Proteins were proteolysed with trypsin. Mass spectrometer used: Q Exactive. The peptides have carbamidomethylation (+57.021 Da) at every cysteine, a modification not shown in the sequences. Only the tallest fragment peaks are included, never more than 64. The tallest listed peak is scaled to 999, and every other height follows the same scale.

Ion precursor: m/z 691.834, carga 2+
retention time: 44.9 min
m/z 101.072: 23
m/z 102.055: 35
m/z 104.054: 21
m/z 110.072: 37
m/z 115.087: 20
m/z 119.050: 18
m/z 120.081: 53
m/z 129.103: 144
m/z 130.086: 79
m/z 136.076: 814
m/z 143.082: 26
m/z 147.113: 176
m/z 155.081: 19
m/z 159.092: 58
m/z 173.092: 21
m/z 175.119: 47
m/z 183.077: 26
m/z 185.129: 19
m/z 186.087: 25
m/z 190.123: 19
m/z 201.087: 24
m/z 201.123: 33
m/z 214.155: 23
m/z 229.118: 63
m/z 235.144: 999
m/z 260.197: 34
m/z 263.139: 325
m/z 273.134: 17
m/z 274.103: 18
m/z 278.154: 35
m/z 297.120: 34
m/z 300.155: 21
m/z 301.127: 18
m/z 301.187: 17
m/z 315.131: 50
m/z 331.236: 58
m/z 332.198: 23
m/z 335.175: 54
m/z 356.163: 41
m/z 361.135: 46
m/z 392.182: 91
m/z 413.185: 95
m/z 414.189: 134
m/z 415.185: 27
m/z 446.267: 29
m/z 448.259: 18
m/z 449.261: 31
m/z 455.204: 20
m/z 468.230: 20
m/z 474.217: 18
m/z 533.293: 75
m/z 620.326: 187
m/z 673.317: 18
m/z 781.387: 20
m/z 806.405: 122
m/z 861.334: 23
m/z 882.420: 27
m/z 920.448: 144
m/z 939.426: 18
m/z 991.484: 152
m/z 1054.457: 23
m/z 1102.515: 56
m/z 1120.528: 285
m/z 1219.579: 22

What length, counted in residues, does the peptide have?
12 residues in total.

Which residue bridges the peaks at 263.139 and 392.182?
The spacing comes out at 129.043. That corresponds to glutamate (E), residue mass 129.043.

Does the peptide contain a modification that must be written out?
None to report.

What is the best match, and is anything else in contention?
YVEANWSSDAIK
ID confidence: confident, 99%

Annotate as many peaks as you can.
imm(E): 102.055
y1-H2O: 129.103
y1-NH3: 130.086
imm(Y): 136.076
y1: 147.113
imm(W): 159.092
int EA-CO: 173.092
int EA-H2O: 183.077
int AI: 185.129
int AN: 186.087
int EA: 201.087
int VE-CO: 201.123
int VE: 229.118
a2: 235.144
y2: 260.197
b2: 263.139
int NW-CO: 273.134
int SDA: 274.103
int EAN-H2O: 297.120
int VEA: 300.155
int NW: 301.127
int EAN: 315.131
y3: 331.236
int SSDA: 361.135
b3: 392.182
y5: 533.293
y6: 620.326
y7: 806.405
y8: 920.448
y9: 991.484
y10-H2O: 1102.515
y10: 1120.528

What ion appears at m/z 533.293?
The annotation at m/z 533.293 is y5, which stands for the last 5 residues (SDAIK), charge 1+.